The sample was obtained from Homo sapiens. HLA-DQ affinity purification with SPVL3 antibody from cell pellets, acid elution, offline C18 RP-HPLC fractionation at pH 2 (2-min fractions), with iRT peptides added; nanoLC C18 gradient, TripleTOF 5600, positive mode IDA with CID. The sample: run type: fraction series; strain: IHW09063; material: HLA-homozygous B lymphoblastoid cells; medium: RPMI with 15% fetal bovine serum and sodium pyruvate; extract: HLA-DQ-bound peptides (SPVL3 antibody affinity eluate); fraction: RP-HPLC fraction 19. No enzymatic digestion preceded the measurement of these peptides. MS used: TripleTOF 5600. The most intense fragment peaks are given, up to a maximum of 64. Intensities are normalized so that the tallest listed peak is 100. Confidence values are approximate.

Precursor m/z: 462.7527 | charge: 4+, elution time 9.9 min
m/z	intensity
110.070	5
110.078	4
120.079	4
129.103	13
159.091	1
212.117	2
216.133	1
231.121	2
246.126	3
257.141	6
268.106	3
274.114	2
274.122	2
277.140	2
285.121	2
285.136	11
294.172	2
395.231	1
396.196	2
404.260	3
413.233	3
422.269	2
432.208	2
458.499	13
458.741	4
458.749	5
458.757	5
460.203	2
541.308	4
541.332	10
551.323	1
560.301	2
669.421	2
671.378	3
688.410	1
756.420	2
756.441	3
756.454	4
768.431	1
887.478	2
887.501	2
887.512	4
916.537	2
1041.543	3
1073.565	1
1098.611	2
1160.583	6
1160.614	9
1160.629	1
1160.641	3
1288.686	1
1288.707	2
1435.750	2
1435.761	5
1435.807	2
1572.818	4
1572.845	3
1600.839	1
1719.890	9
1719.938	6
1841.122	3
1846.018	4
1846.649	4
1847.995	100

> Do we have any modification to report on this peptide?
None.

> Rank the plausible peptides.
  KFHFKSWMSKHRKT - secure, 99%

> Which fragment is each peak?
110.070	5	imm(H)
110.078	4	?
120.079	4	imm(F)
129.103	13	?
159.091	1	imm(W)
212.117	2	?
216.133	1	?
231.121	2	?
246.126	3	?
257.141	6	?
268.106	3	?
274.114	2	?
274.122	2	?
277.140	2	?
285.121	2	?
285.136	11	?
294.172	2	?
395.231	1	b3-H2O
396.196	2	b3-NH3
404.260	3	y3
413.233	3	b3
422.269	2	int KHR
432.208	2	int FHF
458.499	13	precursor-NH3++++
458.741	4	?
458.749	5	precursor-NH3++++ isotope
458.757	5	precursor-NH3++++ isotope
460.203	2	?
541.308	4	?
541.332	10	y4
551.323	1	?
560.301	2	b4
669.421	2	y5
671.378	3	b5-NH3
688.410	1	b5
756.420	2	?
756.441	3	?
756.454	4	y6
768.431	1	?
887.478	2	y7
887.501	2	?
887.512	4	?
916.537	2	?
1041.543	3	?
1073.565	1	y8
1098.611	2	?
1160.583	6	?
1160.614	9	y9
1160.629	1	?
1160.641	3	?
1288.686	1	y10
1288.707	2	?
1435.750	2	?
1435.761	5	y11
1435.807	2	?
1572.818	4	y12
1572.845	3	a12
1600.839	1	b12
1719.890	9	y13
1719.938	6	?
1841.122	3	?
1846.018	4	?
1846.649	4	?
1847.995	100	precursor

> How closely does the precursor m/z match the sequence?
Compared with the calculated m/z (462.7517), the error amounts to +2.2 ppm.